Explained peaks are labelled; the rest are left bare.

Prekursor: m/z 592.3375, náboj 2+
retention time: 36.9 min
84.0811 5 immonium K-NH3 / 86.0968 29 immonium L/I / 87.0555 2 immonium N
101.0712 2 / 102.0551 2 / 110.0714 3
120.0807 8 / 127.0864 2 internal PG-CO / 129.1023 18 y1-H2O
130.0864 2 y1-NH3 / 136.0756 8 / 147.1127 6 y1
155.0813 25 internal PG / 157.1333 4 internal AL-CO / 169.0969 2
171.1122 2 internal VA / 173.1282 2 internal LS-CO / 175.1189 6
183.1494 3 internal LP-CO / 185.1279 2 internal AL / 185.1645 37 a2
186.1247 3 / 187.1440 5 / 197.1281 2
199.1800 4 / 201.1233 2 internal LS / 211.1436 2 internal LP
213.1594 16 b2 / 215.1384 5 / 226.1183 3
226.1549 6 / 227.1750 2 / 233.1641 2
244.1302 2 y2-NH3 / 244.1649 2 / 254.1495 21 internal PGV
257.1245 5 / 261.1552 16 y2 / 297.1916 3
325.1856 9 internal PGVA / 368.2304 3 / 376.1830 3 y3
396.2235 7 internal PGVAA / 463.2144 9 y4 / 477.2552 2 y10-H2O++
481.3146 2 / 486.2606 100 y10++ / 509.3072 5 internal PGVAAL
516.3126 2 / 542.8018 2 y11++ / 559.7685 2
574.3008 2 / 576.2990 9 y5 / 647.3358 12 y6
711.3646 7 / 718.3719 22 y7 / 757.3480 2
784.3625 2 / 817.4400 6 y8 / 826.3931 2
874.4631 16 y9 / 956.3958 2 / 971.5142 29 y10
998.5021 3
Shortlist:
#1 VLPGVAALSDNK - 0.99
Mods: none | From protein: Phosphoglycerate kinase (PSYICH_LOCUS6511, A0A9P0CTV7) | Position in protein: 405-416 | Taxon: Psylliodes chrysocephalus | Residues whose order the peaks leave open: none

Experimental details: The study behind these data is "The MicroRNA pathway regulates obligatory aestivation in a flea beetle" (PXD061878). The origin of the sample is Psylliodes chrysocephalus. The enzyme used for digestion was trypsin. Mass spectrometer: Q Exactive. Fragmentation method: HCD.